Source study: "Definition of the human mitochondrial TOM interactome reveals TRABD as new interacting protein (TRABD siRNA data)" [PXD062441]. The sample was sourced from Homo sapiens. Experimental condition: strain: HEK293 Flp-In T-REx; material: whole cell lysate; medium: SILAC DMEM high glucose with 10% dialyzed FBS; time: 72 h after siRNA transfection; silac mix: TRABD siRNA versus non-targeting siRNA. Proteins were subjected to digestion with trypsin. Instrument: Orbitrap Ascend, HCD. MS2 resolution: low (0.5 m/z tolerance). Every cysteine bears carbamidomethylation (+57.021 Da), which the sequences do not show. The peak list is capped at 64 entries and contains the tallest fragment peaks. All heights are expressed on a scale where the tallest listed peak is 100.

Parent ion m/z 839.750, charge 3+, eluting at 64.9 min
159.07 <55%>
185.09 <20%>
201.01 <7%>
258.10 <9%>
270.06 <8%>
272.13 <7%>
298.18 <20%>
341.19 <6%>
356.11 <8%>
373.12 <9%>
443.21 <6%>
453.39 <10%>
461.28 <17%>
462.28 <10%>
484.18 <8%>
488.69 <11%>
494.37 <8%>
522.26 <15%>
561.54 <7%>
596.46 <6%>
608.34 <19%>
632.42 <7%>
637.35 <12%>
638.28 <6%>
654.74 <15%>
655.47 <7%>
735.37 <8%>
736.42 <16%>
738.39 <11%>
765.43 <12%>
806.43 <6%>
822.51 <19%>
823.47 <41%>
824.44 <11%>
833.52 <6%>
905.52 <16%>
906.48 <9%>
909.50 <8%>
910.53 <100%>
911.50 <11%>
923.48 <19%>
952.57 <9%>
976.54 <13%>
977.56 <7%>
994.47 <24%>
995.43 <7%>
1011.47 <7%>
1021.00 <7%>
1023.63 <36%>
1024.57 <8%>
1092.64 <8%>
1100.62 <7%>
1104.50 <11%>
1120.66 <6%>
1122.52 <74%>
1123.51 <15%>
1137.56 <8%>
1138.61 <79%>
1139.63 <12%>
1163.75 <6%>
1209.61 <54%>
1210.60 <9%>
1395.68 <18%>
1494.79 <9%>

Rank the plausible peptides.
AVTLHDQGTAQWADLSSQFYLR[Label:13C(6)15N(4)]
Confidence: 99%

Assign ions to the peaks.
imm W at 159.07 | y1 at 185.09 | b3 at 272.13 | y2 at 298.18 | y3-H2O at 443.21 | y3 at 461.28 | b5 at 522.26 | y4 at 608.34 | b6 at 637.35 | b6 isotope at 638.28 | b12++ at 654.74 | y5 at 736.42 | b7 at 765.43 | y6-NH3 at 806.43 | b8 at 822.51 | y6 at 823.47 | y6 isotope at 824.44 | b9-H2O at 905.52 | y7 at 910.53 | y7 isotope at 911.50 | b9 at 923.48 | b10-H2O at 976.54 | b10 at 994.47 | b10 isotope at 995.43 | y8 at 1023.63 | y8 isotope at 1024.57 | y9-H2O at 1120.66 | b11 at 1122.52 | y9 at 1138.61 | y9 isotope at 1139.63 | y10 at 1209.61 | y10 isotope at 1210.60 | y11 at 1395.68 | b14 at 1494.79

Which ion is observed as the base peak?
That peak, m/z 910.53, is y7: the last 7 residues (SSQFYLR), charge 1+.

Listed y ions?
y1, y2, y3, y4, y5, y6, y7, y8, y9, y10 and y11.

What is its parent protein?
Ubiquitin-like modifier-activating enzyme 1 (UBA1, P22314), residues 98 to 119.

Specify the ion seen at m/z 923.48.
The peak at m/z 923.48 is b9: the first 9 residues (AVTLHDQGT), charge 1+.